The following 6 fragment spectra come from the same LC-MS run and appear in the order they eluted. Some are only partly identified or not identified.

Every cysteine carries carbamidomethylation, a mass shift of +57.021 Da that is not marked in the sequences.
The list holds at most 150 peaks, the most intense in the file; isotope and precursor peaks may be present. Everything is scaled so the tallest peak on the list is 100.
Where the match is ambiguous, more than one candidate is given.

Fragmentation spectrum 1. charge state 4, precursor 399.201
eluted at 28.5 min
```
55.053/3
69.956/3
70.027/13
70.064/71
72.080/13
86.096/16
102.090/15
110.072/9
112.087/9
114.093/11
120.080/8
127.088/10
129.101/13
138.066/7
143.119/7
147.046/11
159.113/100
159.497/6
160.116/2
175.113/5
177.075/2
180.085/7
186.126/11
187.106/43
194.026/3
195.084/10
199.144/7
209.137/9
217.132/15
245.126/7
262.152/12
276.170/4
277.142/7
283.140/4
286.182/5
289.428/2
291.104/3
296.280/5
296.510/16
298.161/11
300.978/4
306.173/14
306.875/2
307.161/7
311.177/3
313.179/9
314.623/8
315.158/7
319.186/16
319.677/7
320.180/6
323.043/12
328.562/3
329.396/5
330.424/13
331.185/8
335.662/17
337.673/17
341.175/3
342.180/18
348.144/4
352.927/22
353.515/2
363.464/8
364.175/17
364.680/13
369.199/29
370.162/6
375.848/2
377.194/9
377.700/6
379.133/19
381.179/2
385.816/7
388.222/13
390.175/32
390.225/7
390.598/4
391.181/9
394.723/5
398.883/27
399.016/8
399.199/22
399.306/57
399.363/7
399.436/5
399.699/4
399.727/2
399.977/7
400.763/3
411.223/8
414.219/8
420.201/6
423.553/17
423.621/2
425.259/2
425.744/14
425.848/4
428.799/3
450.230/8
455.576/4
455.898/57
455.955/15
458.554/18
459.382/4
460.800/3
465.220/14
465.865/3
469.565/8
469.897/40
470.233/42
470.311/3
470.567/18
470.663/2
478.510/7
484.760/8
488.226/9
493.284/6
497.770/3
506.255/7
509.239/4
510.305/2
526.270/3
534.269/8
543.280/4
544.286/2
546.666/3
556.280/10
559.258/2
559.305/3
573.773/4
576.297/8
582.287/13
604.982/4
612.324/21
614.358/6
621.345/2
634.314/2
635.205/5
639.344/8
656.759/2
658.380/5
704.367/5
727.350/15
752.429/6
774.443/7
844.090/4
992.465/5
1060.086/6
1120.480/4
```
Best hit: no reliable match

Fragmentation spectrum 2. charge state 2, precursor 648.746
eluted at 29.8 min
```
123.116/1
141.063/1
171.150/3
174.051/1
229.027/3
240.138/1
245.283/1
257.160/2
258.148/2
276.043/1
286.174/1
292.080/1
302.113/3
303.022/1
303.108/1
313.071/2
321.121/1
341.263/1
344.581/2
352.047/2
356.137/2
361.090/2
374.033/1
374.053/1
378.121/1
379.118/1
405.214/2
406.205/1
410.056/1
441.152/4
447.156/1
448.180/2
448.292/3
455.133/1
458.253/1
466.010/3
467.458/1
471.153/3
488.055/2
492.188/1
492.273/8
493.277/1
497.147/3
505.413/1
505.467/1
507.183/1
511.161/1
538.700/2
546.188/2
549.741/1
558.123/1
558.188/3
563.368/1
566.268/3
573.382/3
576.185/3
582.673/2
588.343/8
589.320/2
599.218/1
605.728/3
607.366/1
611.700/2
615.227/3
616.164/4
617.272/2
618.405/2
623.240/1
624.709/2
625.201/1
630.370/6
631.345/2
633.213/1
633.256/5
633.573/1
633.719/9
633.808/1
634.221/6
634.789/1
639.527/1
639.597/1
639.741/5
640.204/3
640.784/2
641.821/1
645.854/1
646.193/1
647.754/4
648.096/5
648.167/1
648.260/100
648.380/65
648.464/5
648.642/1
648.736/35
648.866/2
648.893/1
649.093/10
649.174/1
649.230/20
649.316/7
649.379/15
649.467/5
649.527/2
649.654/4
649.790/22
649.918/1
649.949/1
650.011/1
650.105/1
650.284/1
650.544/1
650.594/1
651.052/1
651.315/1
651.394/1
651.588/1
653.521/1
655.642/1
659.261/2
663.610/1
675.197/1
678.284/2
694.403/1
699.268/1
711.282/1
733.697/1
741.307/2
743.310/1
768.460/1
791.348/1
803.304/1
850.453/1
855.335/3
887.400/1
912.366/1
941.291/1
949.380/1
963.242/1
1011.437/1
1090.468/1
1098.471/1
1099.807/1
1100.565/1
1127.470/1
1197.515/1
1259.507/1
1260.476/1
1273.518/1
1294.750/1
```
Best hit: unidentified

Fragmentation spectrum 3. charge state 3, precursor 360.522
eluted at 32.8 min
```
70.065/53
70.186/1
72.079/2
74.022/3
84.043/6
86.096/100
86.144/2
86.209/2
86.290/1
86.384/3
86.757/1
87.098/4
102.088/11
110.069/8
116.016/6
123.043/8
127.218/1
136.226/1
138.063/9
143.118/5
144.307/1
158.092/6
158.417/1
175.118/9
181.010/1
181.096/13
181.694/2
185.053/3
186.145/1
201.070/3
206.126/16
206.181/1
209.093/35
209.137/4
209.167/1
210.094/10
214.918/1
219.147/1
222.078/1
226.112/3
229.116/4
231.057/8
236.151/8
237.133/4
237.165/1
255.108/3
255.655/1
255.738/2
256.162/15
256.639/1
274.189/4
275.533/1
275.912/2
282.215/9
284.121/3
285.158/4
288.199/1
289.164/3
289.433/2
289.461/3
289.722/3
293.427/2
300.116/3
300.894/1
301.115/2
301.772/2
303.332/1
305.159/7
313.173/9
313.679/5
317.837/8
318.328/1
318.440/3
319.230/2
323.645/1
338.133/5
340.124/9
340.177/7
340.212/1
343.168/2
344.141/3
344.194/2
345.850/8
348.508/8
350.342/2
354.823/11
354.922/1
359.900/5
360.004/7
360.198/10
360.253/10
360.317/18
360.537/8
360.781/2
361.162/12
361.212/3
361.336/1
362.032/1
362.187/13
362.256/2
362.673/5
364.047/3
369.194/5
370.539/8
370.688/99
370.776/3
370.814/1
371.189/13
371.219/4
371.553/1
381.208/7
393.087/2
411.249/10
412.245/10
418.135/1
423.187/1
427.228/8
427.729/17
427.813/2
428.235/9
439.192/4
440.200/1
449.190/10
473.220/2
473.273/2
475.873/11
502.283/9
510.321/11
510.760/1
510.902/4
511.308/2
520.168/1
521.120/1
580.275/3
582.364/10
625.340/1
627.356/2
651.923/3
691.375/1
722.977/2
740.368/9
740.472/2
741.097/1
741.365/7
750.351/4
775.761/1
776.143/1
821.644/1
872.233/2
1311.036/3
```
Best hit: no reliable match

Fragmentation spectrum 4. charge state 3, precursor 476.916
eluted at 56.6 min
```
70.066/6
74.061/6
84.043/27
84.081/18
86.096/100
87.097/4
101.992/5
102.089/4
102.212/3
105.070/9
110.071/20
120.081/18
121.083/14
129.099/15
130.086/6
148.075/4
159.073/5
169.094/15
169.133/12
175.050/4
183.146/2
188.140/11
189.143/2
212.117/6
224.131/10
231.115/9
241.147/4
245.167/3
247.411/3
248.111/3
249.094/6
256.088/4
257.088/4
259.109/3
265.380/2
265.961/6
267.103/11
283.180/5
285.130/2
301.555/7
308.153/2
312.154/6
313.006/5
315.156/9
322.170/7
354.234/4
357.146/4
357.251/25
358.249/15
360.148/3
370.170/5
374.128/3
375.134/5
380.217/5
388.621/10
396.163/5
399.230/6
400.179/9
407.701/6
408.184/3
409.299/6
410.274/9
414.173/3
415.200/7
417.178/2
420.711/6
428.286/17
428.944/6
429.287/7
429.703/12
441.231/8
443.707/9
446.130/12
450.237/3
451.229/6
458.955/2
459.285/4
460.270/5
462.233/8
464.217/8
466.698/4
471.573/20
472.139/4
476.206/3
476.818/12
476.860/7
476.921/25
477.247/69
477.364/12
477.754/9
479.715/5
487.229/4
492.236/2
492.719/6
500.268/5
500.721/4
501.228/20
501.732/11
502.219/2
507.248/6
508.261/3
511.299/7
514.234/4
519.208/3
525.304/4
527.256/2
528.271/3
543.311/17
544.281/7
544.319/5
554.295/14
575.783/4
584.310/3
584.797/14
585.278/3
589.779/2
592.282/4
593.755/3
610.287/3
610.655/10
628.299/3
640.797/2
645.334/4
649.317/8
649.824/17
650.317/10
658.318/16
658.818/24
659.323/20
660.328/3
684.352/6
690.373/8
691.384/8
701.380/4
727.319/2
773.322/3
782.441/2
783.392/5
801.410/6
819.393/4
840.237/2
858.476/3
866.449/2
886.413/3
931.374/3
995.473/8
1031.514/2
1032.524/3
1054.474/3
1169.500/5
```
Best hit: not identified

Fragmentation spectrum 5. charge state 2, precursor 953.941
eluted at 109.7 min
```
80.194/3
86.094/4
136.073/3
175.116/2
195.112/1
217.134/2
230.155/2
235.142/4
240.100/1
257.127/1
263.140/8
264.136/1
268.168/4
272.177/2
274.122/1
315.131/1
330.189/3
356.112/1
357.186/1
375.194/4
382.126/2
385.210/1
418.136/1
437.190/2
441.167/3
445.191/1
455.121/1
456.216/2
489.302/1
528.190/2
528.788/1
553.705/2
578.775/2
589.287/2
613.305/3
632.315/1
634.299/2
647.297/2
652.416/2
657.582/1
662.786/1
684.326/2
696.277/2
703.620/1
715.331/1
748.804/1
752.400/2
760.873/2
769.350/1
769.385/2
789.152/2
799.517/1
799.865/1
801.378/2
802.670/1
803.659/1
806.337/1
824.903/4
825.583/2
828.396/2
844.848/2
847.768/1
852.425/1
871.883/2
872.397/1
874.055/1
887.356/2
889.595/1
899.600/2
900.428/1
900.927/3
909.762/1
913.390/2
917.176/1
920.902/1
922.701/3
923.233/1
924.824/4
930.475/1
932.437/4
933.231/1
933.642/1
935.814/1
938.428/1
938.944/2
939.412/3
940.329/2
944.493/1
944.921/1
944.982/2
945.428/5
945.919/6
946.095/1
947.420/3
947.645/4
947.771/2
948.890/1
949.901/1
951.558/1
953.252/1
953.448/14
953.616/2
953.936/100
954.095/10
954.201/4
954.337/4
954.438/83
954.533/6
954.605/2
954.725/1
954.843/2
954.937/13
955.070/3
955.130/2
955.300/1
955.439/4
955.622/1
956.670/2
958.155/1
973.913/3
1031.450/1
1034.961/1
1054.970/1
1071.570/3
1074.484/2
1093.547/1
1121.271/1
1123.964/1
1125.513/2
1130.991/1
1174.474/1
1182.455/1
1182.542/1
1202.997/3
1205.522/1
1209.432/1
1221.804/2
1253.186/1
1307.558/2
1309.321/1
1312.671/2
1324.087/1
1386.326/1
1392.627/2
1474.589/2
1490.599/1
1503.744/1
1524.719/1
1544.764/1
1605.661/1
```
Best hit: unknown

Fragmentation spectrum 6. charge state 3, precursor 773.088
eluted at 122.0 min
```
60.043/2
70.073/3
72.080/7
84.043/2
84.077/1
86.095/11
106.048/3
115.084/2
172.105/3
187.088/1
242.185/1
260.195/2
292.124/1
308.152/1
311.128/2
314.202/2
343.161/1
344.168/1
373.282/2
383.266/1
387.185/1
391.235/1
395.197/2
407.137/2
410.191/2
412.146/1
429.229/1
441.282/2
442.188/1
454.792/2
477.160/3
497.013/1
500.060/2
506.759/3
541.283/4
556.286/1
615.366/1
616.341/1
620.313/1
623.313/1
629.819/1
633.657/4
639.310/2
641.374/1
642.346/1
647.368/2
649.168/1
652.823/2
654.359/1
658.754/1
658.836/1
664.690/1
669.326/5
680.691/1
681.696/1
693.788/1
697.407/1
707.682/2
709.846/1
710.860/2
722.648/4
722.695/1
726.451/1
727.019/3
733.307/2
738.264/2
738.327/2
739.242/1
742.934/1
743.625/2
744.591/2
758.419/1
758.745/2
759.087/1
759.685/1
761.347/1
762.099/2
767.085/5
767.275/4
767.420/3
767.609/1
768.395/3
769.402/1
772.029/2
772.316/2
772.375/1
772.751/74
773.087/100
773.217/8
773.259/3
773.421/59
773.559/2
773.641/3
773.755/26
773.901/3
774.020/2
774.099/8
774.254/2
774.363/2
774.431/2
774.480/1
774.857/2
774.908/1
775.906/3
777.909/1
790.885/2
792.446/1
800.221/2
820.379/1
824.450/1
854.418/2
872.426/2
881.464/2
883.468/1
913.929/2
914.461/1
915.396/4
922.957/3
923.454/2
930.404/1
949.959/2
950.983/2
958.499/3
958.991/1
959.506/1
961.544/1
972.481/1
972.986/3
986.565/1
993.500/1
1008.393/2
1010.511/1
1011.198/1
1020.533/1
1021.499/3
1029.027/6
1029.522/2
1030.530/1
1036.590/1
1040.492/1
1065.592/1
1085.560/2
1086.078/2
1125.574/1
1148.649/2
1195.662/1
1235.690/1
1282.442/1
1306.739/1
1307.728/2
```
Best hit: not identified

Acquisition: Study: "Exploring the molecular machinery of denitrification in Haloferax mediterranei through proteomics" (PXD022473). The specimen is from Haloferax mediterranei ATCC 33500. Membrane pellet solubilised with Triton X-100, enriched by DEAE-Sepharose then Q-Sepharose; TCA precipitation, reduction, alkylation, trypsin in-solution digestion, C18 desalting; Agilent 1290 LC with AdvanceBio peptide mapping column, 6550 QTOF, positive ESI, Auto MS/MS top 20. Sample conditions: strain: R-4 (ATCC 33500); material: membrane fraction (detergent micelles); genotype: wild type; treatment: anaerobic with 50 mM nitrate (denitrifying); time: 6 days anaerobic incubation; medium: 20% salt water with 0.5% yeast extract; extract: Triton X-100 solubilised membrane proteins; method: reversed-phase peptide LC, positive ESI QTOF, Auto MS/MS. The proteins had been digested by trypsin. Fragmentation type: CID.